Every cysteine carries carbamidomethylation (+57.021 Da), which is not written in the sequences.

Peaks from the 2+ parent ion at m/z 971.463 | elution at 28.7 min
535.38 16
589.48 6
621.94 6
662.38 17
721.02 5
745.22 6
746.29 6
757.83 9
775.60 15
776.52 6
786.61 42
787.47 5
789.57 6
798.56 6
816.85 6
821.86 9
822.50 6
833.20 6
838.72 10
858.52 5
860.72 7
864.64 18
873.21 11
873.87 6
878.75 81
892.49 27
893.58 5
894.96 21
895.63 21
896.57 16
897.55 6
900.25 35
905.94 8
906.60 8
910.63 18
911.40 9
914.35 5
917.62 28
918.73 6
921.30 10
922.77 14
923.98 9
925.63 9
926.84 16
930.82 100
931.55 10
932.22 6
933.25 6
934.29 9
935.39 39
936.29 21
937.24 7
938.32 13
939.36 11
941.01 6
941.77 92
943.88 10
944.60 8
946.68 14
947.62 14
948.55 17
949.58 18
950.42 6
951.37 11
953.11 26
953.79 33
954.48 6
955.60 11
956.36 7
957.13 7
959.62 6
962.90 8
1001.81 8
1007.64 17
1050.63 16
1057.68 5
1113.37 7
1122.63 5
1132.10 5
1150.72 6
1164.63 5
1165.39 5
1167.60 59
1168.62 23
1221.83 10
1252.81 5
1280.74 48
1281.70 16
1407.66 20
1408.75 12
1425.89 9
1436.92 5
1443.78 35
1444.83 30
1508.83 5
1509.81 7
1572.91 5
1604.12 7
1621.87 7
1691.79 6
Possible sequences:
* ADLAKYICDNQDTISSK	near certain
PTMs: only the fixed ones | Calculated monoisotopic mass: 1940.9150 Da | Bond coverage: 11 of 16 | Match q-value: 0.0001 | From protein: Albumin (ALB, P02769) | Protein positions: 281-297 | Measured neutral mass: 1940.911 Da | Order not fixed by the main ion series: A1-D2, L3-A4, Q11-D12, S15-K17
Fragment ions: y5 (535.38), y8 +NQD (892.49), y9 +D (1007.64), y10 +C (1167.60), y11 +I (1280.74), y12 +Y (1443.78), y13++ +K (786.61), y15++ +LA (878.75), b6 (662.38), b7 +I (775.60), b8 +C (935.39), b9 +D (1050.63), b10 +N (1164.63), b12 +QD (1407.66), b13 +T (1508.83), b14 +I (1621.87), b8-H2O (917.62), b15-NH3 (1691.79), b7 iso1 (776.52), y8 iso1 (893.58), b8-H2O iso1 (918.73), b8 iso1 (936.29), y10 iso1 (1168.62), y11 iso1 (1281.70), b12 iso1 (1408.75), y12 iso1 (1444.83)

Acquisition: Derived from Staphylococcus aureus. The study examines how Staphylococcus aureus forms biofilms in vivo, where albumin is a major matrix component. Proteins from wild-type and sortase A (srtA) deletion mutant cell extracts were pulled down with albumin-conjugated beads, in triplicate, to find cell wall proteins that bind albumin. Recorded for this sample: genotype: wild type; treatment: albumin bait; extract: albumin pull-down. Proteins were cut into peptides with trypsin. These are CID spectra acquired on LTQ Orbitrap Elite. Low-resolution MS/MS; allow 0.5 m/z on fragment masses.